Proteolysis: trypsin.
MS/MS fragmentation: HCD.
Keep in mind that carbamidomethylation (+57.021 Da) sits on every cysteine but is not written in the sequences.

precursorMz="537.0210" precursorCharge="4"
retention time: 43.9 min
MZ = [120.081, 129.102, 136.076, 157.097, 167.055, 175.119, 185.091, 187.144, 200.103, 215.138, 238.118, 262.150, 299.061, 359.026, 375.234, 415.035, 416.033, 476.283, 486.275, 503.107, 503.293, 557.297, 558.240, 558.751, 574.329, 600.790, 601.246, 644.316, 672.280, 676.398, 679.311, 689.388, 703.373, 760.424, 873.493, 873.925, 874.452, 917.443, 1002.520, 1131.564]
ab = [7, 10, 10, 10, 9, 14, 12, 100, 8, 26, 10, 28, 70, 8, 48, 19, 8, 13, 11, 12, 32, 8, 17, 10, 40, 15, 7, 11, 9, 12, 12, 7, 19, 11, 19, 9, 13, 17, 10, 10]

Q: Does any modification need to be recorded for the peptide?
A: No.

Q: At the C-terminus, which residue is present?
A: That is arginine (R).

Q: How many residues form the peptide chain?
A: It contains 20 residues.

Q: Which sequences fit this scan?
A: TLPSATEDAKEEGLEAQISR
Chance of being right: 0.99
Alternative assignments: none close

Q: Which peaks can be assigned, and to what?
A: internal-PS-CO 157.097, y1 175.119, internal-PS 185.091, a2 187.144, internal-AQ 200.103, b2 215.138, y2 262.150, y3 375.234, y4 503.293, y5 574.329, internal-PSATED 601.246, y18+++ 644.316, y6 703.373, y16++ 873.925, y17++ 917.443, y9 1002.520, y10 1131.564

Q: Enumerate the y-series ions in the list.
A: y1, y2, y3, y4, y5, y6, y9, y10, y16, y17 and y18.

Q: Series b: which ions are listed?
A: b2.

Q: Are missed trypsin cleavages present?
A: Yes, 1; the enzyme did not cut after K10.